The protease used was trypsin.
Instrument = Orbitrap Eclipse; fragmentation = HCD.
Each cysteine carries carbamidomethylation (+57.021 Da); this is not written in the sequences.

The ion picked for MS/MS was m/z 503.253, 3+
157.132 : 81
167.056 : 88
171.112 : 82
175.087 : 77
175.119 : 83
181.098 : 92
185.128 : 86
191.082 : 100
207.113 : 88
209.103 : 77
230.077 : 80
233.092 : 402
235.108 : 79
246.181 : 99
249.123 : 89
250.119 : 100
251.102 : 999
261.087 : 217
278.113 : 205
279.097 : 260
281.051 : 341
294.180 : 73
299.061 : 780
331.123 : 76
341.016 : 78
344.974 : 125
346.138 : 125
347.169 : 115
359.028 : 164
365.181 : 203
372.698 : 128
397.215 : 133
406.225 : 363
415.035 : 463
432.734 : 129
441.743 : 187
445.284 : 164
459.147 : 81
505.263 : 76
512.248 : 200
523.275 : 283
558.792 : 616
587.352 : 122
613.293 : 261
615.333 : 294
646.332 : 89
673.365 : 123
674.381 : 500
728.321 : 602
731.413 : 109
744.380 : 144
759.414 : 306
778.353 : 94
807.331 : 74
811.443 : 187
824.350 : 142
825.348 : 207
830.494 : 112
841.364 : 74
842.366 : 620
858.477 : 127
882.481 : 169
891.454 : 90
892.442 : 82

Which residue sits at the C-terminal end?
That is arginine (R).

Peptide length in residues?
The peptide is 13 residues long.

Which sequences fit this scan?
DYIAYAHSTITPR
Confidence: very high, 99%

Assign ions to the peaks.
| m/z | ion |
|---|---|
| 175.119 | y1 |
| 251.102 | a2 |
| 261.087 | b2-H2O |
| 279.097 | b2 |
| 294.180 | y5²⁺ |
| 397.215 | y7-H2O²⁺ |
| 406.225 | y7²⁺ |
| 432.734 | y8-H2O²⁺ |
| 441.743 | y8²⁺ |
| 523.275 | y9²⁺ |
| 558.792 | y10²⁺ |
| 587.352 | y5 |
| 615.333 | y11²⁺ |
| 674.381 | y6 |
| 811.443 | y7 |
| 882.481 | y8 |

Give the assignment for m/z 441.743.
What appears at m/z 441.743 is y8²⁺, namely the last 8 residues (AHSTITPR), charge 2+.

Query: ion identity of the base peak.
The signal at m/z 251.102 is annotated a2: the first 2 residues (DY), charge 1+, minus CO.